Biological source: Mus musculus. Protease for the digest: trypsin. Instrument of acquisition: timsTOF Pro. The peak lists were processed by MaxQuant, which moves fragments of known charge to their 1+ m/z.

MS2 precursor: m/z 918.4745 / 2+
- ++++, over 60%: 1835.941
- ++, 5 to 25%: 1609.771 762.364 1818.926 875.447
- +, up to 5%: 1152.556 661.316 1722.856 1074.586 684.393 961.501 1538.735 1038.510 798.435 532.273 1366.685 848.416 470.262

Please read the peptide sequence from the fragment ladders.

The precursor's neutral mass is 1834.934 Da, given m/z 918.4745 and charge 2+.

Take water plus a proton (19.018) as the start and read the y series from the C-terminus:
y? 532.273: +513.255 = a gap, not read here
y? 661.316: +129.043 = E
y? 762.364: +101.048 = T
y? 875.447: +113.083 = L/I
y? 1038.510: +163.063 = Y
y? 1152.556: +114.046 = N
y? 1366.685: +214.129 = a mass that would fit L/I + T
y? 1538.735: +172.050 = a mass that would fit D + G
y? 1609.771: +71.036 = A
y? 1722.856: +113.085 = L/I
From the end of the y ladder to the whole peptide (MH+): 113.09 = L/I

For the b series, read from the N-terminus and start from a proton (1.007):
b? 470.262: +469.255 = a gap, not read here
b? 684.393: +214.131 = a mass that would fit L/I + T
b? 798.435: +114.042 = N
b? 961.501: +163.066 = Y
b? 1074.586: +113.085 = L/I

Together the steps give LLA<gap 172.050><gap 214.131>NYLTE<gap 513.255>, with each open stretch written as its mass. Read L as L or I.

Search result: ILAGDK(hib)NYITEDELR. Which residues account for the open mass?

172.050 = GD (calculated 172.048)
214.131 = K(hib) (calculated 214.132)
513.255 = DELR (calculated 513.255)
Whole peptide: calculated 1834.931 Da, measured 1834.934.

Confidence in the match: good, 90%
Identified fragments: 470.262 b_5 | 532.273 y_4 | 661.316 y_5 | 684.393 b_6 | 762.364 y_6 | 798.435 b_7 | 875.447 y_7 | 961.501 b_8 | 1038.510 y_8 | 1074.586 b_9 | 1152.556 y_9 | 1366.685 y_10 | 1538.735 y_12 | 1609.771 y_13 | 1722.856 y_14 | 1835.941 precursor